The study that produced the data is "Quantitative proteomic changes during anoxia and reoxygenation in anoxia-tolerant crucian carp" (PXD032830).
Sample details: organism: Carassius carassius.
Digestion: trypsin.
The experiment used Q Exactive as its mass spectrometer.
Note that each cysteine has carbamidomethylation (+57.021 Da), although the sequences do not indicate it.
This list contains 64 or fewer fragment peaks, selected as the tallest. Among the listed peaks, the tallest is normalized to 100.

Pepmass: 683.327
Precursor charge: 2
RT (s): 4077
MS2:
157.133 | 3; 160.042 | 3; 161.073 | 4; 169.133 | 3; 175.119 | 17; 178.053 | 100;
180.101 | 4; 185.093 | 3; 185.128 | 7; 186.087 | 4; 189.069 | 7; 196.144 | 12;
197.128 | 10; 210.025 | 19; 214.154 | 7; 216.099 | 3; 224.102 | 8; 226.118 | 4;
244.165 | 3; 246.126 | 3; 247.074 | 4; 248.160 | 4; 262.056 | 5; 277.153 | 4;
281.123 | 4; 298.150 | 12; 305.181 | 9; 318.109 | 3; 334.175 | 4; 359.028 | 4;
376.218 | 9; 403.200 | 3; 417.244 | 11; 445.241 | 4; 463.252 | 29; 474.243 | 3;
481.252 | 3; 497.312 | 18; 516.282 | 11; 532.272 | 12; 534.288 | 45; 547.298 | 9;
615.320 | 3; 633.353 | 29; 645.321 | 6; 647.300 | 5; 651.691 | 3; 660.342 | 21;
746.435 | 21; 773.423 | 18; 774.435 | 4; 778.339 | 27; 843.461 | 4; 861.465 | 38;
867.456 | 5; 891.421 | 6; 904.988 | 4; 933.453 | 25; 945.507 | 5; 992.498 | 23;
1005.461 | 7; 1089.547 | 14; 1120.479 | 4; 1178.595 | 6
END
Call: GMGGAMDLVASAGTK, high
Molecular formula: C55H96N16O20S2
Share of listed intensity explained: 36%
Backbone bonds with an ion: 11 of 14
Precursor neutral mass: 1364.639 Da
Peaks accounted for: 161.073 -> a(2) | 186.087 -> internal GGA | 189.069 -> b(2) | 216.099 -> internal SAG | 248.160 -> y(2) | 305.181 -> y(3) | 318.109 -> internal AMD | 376.218 -> y(4) | 445.241 -> y(5)-18 | 463.252 -> y(5) | 516.282 -> y(6)-18 | 532.272 -> y(11)^2+ | 534.288 -> y(6) | 633.353 -> y(7) | 746.435 -> y(8) | 843.461 -> y(9)-18 | 861.465 -> y(9) | 992.498 -> y(10)
Likely co-fragmented peptide: GSTDNLMDDIER (2+, m/z 683.30): 175.119 -> y(1) | 417.244 -> y(3) | 647.300 -> y(5) | 778.339 -> y(6) | 891.421 -> y(7) | 1005.461 -> y(8)